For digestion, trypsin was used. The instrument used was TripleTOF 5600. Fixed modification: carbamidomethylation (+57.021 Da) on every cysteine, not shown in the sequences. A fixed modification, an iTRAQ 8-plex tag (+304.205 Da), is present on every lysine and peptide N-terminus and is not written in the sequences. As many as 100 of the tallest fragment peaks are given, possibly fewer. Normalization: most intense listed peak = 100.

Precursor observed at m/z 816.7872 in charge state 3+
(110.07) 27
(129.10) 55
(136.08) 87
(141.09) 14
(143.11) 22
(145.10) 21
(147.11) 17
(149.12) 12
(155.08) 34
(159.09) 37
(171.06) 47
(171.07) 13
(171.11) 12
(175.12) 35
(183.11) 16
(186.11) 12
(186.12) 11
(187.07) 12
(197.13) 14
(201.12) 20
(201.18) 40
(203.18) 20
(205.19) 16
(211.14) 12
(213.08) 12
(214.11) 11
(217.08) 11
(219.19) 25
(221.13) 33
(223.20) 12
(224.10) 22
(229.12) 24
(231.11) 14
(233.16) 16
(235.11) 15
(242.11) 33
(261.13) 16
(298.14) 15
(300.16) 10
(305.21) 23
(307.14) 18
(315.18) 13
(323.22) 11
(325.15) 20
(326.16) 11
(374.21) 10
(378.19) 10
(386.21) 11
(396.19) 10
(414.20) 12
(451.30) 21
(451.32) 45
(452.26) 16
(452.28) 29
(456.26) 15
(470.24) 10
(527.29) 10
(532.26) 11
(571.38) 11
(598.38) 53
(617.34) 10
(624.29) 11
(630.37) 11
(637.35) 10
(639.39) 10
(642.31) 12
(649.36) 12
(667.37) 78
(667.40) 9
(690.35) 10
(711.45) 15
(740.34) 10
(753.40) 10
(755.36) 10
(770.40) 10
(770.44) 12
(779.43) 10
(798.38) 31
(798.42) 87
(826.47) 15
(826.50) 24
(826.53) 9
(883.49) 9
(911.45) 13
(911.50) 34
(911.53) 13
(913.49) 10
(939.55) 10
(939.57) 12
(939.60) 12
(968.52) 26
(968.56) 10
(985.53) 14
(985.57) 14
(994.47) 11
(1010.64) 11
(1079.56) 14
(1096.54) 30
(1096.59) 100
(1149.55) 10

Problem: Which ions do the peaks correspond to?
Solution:
ion	m/z
PGS-18 internal	224.10
PGS internal	242.11
PGSTA internal	414.20
y1	451.32
b1	452.28
PGSTAL internal	527.29
y2	598.38
a3	639.39
b3-18	649.36
b3	667.37
b4	798.42
y4	826.50
b5	911.50
b6	968.52
y6	1010.64
b7-17	1079.56
b7	1096.59

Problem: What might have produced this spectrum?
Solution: FTNMLGQPGSTALDLFK (prob. 99%)

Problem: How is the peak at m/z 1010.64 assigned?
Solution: m/z 1010.64 = y6; the last 6 residues (ALDLFK), charge 1+.

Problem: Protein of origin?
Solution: Pre-mRNA processing factor 40 homolog A (PRPF40A, A0ABI7XYW1), residues 683 to 699.